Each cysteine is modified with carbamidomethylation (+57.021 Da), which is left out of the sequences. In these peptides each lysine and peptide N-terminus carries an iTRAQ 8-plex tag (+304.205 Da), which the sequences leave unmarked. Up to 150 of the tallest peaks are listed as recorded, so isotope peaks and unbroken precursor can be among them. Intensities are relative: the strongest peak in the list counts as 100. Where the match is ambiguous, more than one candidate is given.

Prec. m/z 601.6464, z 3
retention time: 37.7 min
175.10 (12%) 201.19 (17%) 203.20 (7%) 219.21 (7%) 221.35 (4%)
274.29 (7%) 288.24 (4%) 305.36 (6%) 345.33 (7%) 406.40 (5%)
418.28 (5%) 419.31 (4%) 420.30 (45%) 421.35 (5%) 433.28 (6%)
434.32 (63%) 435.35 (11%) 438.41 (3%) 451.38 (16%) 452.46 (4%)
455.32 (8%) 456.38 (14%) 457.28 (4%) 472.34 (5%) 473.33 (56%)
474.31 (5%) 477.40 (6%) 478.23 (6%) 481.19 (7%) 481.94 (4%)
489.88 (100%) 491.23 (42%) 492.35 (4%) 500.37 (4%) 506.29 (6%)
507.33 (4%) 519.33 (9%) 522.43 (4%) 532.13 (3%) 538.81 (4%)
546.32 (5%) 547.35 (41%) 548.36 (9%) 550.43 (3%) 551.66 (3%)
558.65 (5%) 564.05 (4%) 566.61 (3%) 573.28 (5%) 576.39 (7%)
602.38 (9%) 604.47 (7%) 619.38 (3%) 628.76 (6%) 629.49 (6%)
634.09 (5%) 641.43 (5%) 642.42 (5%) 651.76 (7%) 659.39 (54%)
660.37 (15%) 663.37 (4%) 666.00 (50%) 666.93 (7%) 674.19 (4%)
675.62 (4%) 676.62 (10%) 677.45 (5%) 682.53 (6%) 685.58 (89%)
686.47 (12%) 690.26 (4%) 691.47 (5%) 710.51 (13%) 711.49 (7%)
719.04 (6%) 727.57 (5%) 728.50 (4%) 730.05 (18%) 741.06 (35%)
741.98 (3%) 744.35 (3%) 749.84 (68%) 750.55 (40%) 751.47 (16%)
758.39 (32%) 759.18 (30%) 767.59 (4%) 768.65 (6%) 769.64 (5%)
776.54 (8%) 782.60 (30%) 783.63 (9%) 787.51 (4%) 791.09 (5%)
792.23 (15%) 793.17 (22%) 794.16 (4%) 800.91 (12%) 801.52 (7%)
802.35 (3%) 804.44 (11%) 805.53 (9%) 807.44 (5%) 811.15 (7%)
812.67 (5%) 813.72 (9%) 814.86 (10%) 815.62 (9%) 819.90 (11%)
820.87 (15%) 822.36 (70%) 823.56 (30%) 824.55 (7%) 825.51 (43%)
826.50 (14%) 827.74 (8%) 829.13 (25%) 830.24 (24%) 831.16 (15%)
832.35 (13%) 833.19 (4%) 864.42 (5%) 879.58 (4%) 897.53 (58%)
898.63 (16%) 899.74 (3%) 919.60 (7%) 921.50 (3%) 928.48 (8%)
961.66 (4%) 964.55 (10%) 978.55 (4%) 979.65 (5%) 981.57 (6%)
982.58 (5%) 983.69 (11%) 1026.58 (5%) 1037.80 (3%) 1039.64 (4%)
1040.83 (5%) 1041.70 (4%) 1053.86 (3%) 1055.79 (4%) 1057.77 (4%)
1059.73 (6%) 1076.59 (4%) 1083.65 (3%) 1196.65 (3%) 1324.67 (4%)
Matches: {"ELYDRYGEQGLR": "high, 99%"}
Mods: only the fixed ones
Mass error: -5.1 ppm
Explained intensity: 44%
Backbone bonds with an ion: 9 of 11
Protein match: DnaJ homolog subfamily A member 2 (Dnaja2, O35824)
Protein positions: 64-75
Observed mass: 1801.917 Da
Order not fixed by the main ion series: L2-Y3, G7-E8
Assigned peaks:
- 175.10: y1
- 288.24: y2
- 345.33: y3
- 434.32: b1
- 435.35: b1 13C
- 455.32: y4-H2O
- 456.38: y4-NH3
- 457.28: y4-NH3 13C
- 473.33: y4
- 474.31: y4 13C
- 489.88: y8++
- 491.23: b5++
- 519.33: a2
- 547.35: b2 or y9++
- 659.39: y6
- 660.37: y6 13C
- 666.00: b8++
- 676.62: y11-H2O++
- 685.58: y11++
- 710.51: b3
- 711.49: b3 13C
- 730.05: b9++
- 758.39: b10++
- 804.44: y7-H2O
- 807.44: b4-H2O
- 814.86: b11++
- 822.36: y7
- 825.51: b4
- 826.50: b4 13C
- 964.55: b5-NH3
- 978.55: y8
- 981.57: b5

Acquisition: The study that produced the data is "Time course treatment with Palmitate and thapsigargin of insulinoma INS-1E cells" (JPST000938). Sample: Rattus rattus. Experimental condition: material: INS-1E insulinoma cells; strain: INS-1E. The sample was digested using trypsin. The fragmentation method was CID, and the measurements were made on LTQ Orbitrap Velos. Expect fragment mass errors of up to 0.5 m/z.